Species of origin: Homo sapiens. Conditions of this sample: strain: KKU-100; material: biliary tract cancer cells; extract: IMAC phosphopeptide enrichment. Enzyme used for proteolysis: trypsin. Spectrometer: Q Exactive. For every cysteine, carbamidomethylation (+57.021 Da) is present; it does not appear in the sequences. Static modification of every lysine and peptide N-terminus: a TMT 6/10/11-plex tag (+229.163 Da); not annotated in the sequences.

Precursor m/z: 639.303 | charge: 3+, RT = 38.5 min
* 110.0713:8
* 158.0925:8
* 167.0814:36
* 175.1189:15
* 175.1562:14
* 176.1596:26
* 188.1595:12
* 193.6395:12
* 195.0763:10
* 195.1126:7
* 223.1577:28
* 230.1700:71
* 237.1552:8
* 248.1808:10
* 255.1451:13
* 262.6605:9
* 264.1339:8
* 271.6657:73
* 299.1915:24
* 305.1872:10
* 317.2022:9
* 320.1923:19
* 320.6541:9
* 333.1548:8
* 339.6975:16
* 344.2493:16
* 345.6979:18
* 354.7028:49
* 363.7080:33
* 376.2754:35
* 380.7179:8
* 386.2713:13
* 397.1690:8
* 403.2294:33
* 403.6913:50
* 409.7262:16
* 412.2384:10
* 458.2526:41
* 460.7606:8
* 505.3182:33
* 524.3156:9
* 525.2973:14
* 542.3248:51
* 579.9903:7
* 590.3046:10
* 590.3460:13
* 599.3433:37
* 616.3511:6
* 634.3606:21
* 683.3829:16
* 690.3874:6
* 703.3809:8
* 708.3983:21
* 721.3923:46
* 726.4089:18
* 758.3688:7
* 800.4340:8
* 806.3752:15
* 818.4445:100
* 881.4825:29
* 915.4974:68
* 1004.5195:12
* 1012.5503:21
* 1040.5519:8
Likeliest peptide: RSS(+79.97)PS(+79.97)PPPSEEK (95%)
Intensity explained: 53%
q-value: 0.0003
From protein: Sorting nexin-11 (SNX11, Q9Y5W9)
Species: Homo sapiens
Order taken from the database: P4-S5
Matched peaks: 193.6395 -> b1(2+), 195.1126 -> internal PP, 230.1700 -> tag ion, 237.1552 -> b2(2+), 271.6657 -> b3-98(2+), 320.1923 -> b4-98(2+), 320.6541 -> b3(2+), 376.2754 -> y1, 386.2713 -> b1, 403.6913 -> b5-98(2+), 409.7262 -> y5(2+), 458.2526 -> y6(2+), 505.3182 -> y2, 542.3248 -> b3-98, 616.3511 -> y3-18, 634.3606 -> y3, 703.3809 -> y4-18, 721.3923 -> y4, 800.4340 -> y5-18, 806.3752 -> b5-98, 818.4445 -> y5, 915.4974 -> y6, 1012.5503 -> y7